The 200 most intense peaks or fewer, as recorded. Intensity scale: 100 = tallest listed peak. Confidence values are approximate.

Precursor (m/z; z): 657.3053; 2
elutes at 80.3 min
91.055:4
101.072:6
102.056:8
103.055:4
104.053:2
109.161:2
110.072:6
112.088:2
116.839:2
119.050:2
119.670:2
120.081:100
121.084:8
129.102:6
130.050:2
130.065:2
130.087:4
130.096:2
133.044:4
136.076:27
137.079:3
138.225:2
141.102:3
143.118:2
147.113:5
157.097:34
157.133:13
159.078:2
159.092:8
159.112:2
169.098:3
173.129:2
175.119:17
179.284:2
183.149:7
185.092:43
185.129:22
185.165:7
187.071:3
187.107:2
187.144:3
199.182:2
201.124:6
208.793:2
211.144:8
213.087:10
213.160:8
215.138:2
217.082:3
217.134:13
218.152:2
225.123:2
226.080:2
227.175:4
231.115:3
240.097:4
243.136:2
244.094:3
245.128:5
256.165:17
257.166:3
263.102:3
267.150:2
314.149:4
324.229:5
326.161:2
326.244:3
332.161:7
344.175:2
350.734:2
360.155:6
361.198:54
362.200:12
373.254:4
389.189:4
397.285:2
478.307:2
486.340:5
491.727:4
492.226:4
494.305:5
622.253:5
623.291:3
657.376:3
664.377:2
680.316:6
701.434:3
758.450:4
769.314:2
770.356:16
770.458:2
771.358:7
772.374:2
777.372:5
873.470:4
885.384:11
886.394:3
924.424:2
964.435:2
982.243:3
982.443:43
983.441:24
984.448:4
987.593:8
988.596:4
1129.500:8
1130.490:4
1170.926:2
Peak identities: R-17 immonium = 112.088, F immonium = 120.081, F immonium M+1 = 121.084, a2 = 157.097, W immonium = 159.092, y1 = 175.119, b2 = 185.092, PD internal = 213.087, PF-28 internal = 217.134, PF internal = 245.128, DF internal = 263.102, b3-18 = 314.149, b3 = 332.161, y2-17 = 344.175, FPD internal = 360.155, y2 = 361.198, y2 M+1 = 362.200, y7^2 = 491.727, y7^2 M+1 = 492.226, PDFFD internal = 622.253, y4 = 623.291, y5 = 770.356, y5 M+1 = 771.358, y6 = 885.384, y6 M+1 = 886.394, y7-18 = 964.435, y7 = 982.443, y7 M+1 = 983.441, y7 M+2 = 984.448, y8 = 1129.500
Likeliest peptide: SPFPDFFDWR, probability 0.99
Modified residues: none
Chemical formula: C65H80N14O16
Theoretical neutral mass: 1312.5877 Da
Error: +6.4 ppm
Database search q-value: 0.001
Measured neutral mass: 1312.596 Da
Termini: one end was not made by the enzyme

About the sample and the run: Protease used: trypsin. Fragmented using HCD.